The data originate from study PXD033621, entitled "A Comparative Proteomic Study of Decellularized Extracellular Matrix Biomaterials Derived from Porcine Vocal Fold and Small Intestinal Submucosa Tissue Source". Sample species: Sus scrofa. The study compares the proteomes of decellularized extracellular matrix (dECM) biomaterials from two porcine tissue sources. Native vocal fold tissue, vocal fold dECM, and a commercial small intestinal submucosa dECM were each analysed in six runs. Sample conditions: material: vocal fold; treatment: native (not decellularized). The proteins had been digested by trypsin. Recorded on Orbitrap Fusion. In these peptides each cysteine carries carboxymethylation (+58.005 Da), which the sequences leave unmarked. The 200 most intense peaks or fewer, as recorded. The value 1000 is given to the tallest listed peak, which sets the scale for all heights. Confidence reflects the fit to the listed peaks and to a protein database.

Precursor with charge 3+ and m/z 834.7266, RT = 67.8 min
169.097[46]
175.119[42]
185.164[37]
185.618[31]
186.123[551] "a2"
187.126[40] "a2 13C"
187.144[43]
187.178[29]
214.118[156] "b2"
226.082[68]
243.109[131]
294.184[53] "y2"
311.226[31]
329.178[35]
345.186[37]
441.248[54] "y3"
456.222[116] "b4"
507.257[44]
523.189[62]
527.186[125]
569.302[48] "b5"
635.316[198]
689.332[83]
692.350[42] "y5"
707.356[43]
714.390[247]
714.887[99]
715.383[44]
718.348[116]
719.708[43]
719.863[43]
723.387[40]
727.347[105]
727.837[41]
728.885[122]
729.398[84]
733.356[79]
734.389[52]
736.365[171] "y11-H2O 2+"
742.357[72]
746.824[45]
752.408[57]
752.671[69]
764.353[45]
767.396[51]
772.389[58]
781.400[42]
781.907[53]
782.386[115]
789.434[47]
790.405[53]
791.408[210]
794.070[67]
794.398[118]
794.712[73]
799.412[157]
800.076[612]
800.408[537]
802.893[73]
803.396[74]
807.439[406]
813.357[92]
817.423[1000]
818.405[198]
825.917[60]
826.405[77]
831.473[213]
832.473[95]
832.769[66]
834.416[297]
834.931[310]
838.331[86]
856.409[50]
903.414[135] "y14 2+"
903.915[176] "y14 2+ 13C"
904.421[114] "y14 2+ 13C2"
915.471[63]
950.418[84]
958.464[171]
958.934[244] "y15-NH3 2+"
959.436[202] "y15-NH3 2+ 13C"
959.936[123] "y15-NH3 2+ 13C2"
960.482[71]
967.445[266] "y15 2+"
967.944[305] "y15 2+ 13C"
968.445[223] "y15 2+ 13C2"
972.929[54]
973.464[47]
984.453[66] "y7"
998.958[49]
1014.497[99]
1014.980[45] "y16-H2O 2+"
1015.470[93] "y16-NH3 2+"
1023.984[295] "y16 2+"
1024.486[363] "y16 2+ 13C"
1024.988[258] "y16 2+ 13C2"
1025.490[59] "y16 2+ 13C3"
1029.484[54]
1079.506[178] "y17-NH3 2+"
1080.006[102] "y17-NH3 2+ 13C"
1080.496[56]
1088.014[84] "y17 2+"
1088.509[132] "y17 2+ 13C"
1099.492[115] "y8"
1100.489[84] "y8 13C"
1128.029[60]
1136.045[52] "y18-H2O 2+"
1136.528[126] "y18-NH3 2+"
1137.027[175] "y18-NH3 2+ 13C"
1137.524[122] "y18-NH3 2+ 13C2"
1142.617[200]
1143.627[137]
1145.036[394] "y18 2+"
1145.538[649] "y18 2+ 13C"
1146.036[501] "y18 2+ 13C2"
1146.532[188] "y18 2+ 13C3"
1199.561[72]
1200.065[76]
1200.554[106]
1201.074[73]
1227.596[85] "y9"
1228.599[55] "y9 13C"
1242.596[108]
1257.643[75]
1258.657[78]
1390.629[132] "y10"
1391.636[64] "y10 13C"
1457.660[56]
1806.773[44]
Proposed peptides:
  NVNQIQSDNVYKDEYNHFFK	firm, 99%
PTMs: none | Formula: C112H160N30O36 | Mass error: -1.3 ppm | Explained intensity: 44% | Backbone bonds with an ion: 12 of 19 | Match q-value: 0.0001 | Observed mass: 2501.158 Da